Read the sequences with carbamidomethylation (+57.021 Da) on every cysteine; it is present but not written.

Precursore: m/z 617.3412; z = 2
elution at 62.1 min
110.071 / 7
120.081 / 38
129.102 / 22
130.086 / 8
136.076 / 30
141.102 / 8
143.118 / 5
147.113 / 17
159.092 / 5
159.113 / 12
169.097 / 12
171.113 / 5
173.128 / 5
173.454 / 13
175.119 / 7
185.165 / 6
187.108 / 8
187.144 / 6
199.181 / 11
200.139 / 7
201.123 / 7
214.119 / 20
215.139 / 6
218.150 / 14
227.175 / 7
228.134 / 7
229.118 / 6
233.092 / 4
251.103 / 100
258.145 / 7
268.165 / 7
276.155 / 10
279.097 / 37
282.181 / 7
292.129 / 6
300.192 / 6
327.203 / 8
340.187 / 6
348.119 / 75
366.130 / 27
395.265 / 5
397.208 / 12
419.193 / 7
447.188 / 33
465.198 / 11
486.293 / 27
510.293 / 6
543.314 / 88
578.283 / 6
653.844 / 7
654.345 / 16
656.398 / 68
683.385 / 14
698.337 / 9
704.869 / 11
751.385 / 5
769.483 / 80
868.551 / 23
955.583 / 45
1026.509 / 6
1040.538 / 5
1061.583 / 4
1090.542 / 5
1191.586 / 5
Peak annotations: 147.113 is y_1+; 276.155 is y_2+; 486.293 is y_4+; 543.314 is y_5+; 656.398 is y_6+; 769.483 is y_7+; 868.551 is y_8+; 955.583 is y_9+; 279.097 is b_2+; 366.130 is b_3+; 465.198 is b_4+; 578.283 is b_5+; 129.102 is y_1-H2O+; 130.086 is y_1-NH3+; 258.145 is y_2-H2O+; 348.119 is b_3-H2O+; 447.188 is b_4-H2O+; 251.103 is a_2+; 143.118 is int. IG-CO; 159.113 is int. SV-CO; 169.097 is int. SV-H2O; 171.113 is int. IG; 187.108 is int. SV; 199.181 is int. II-CO; 227.175 is int. II; 268.165 is int. IGP; 282.181 is int. SVI-H2O; 300.192 is int. SVI; 340.187 is int. PLE; 397.208 is int. GPLE; 136.076 is immonium Y
Best candidate: DYSVIIGPLEK, probability 99%
PTMs: none
Elemental formula: C57H92N12O18
Calculated monoisotopic mass: 1232.6653 Da
Error: +2.1 ppm
Explained intensity: 74%
Cleavages seen: 8 of 10
Protein: 3-dehydroquinate synthase (aroB, A0AA86ANE4)
Protein positions: 14-24
Taxon: Sulfurospirillum multivorans

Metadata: The study covers Sulfurospirillum multivorans and Sulfurospirillum cavolei NBRC 109482. Digestion was done with trypsin. How were the spectra acquired? On Orbitrap Fusion, using HCD.